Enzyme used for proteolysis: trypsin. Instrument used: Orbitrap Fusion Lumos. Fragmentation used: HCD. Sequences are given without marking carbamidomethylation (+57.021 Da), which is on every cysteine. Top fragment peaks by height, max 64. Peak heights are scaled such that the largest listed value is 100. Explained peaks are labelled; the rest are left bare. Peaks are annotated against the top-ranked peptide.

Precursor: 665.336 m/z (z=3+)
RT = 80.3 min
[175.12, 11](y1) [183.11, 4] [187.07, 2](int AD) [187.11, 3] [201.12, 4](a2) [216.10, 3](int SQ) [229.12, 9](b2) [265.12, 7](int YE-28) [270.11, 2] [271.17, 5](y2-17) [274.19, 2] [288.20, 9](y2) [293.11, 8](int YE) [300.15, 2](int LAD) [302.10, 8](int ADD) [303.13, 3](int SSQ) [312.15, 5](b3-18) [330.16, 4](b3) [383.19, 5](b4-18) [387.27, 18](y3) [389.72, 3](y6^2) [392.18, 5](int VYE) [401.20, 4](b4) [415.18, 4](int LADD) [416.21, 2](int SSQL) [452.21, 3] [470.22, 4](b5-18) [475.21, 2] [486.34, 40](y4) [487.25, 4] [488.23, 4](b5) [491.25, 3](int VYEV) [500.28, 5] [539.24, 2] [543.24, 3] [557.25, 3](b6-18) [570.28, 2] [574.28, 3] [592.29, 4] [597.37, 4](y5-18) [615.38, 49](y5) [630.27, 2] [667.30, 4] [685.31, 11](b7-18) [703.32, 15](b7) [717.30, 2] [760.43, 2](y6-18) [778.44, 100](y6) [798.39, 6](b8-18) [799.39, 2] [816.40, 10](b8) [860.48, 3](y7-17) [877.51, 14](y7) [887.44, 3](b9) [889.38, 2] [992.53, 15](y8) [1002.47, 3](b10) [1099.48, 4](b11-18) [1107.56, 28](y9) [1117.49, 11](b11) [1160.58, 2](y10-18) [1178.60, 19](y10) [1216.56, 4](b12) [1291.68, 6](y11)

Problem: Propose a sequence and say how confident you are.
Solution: LDTASSQLADDVYEVVLR
Conf.: firm
Other possibilities: none

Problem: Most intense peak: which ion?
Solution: m/z 778.44 represents y6, namely the last 6 residues (YEVVLR), charge 1+.

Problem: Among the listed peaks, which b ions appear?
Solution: b2, b3, b4, b5, b7, b8, b9, b10, b11 and b12.

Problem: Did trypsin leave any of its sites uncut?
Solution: None were missed.

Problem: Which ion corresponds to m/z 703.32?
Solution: The signal at m/z 703.32 is annotated b7: the first 7 residues (LDTASSQ), charge 1+.